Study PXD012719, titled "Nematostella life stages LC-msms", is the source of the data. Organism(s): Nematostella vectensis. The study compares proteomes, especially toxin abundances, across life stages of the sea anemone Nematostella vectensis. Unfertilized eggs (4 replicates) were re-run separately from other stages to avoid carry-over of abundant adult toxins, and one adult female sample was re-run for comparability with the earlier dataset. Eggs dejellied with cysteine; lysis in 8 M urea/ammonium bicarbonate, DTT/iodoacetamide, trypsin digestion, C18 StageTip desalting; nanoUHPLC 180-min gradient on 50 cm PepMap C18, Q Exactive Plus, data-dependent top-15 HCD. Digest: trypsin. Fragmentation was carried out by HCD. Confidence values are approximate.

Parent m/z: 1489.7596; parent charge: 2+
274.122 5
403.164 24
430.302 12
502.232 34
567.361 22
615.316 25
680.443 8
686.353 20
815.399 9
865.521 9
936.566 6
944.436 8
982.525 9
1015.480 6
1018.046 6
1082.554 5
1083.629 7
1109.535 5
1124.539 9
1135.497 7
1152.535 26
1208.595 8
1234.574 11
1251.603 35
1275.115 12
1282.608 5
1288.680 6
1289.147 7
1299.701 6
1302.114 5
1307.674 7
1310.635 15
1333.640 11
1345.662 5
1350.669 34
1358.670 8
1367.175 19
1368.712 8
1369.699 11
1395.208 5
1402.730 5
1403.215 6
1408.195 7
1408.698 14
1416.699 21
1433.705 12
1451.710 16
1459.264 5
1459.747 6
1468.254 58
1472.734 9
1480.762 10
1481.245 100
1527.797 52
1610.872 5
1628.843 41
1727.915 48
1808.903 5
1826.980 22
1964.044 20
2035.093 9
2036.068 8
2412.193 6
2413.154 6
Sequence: (carb)-MVEVLAEEAHVVTPMSEFAGQIHAIVK
Posterior probability: 80%
Not ruled out: -
Neutral mass: 2977.505 Da
Marked peaks:
- parent-NH3++, 1481.245
- y14, 1527.797
- y16, 1727.915
- y15, 1628.843
- b11, 1251.603
- b4, 502.232
- b12, 1350.669
- b10, 1152.535
- b5, 615.316
- b3, 403.164
- y17, 1826.980
- y5, 567.361
- b26++, 1416.699
- y18, 1964.044
- b6, 686.353
- b25++, 1367.175
- b13, 1451.710
- b24++, 1310.635
- b26-NH3++ isotope, 1408.698
- b23++, 1275.115
- b13-H2O, 1433.705
- y4, 430.302
- parent-H2O++, 1480.762
- y18++, 982.525
- y19, 2035.093
- b7, 815.399
- y8, 865.521
- a10, 1124.539
- b25-NH3++, 1358.670
- y6, 680.443
- b8, 944.436
- b26-NH3++, 1408.195
- y10, 1083.629
- y9, 936.566
- y19++, 1018.046
- y12, 1299.701
- b9, 1015.480
- y24++, 1288.680
- b24-NH3++, 1302.114
- b2, 274.122
- y26++, 1402.730
- y20++, 1082.554